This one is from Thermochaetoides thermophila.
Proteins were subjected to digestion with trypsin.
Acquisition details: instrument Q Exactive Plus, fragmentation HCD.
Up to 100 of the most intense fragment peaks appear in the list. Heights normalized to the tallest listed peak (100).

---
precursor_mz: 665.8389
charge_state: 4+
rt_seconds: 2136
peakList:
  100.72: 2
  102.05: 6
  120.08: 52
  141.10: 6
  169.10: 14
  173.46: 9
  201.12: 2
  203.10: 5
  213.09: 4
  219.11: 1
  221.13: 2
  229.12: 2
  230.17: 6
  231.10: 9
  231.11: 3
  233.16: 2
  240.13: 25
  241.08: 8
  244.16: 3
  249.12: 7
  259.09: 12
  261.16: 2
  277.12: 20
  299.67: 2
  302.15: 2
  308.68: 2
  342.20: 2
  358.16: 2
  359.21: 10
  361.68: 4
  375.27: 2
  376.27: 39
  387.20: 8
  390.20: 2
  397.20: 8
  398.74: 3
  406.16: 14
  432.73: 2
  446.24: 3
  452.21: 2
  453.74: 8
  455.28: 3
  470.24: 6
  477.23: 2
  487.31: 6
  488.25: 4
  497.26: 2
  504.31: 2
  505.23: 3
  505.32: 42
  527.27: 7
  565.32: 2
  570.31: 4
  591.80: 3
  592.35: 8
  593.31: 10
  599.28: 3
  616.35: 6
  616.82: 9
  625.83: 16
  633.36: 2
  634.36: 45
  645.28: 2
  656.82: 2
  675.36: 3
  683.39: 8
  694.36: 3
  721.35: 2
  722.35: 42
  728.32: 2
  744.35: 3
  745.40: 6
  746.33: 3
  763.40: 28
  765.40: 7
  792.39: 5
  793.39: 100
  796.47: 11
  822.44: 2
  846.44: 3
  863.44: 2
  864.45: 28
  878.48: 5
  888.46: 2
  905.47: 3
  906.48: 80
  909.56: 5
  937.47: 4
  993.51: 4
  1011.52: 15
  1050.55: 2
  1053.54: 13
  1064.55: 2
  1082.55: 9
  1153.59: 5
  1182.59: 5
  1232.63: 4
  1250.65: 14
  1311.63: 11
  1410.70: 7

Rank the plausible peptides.
[+229.1629]-ESFEALFEEVPAAFTEEEK[+229.1629] 0.99

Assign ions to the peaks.
b5 at 793.39, b6 at 906.48, imm. F at 120.08, y3 at 634.36, b4 at 722.35, y2 at 505.32, y1 at 376.27, y5 at 864.45, y4 at 763.40, int. PAA at 240.13, int. FE at 277.12, y9^2 at 625.83, y6 at 1011.52, int. PA at 169.10, int. FEE at 406.16, y9 at 1250.65, b7 at 1053.54, int. EE at 259.09, b9 at 1311.63, b3 at 593.31, y7 at 1082.55, y9-18^2 at 616.82, int. TE at 231.10, int. PAAF at 387.20, int. EE-18 at 241.08, int. FT at 249.12, a5 at 765.40, b10 at 1410.70, imm. E at 102.05, cleaved tag at 230.17, int. PA-28 at 141.10, y3-18 at 616.35, y4-18 at 745.40, y2-18 at 487.31, a6 at 878.48, int. TE-28 at 203.10, y8 at 1153.59, b8 at 1182.59, y6-18 at 993.51, int. PAAFT at 488.25, y9-18 at 1232.63, int. TE-18 at 213.09, b2 at 446.24, y2-18^2 at 244.16, y5-18 at 846.44, int. FEEV at 505.23, a4 at 694.36, y10^2 at 675.36, int. FT-18 at 231.11, int. EEV at 358.16, int. LF-28 at 233.16, y7-18 at 1064.55, y3-18^2 at 308.68, int. EV-28 at 201.12, int. EV at 229.12, int. LF at 261.16, y6-18^2 at 497.26, b6-18 at 888.46, a3 at 565.32, y5^2 at 432.73, int. FT-28 at 221.13, int. LFE at 390.20, int. AF at 219.11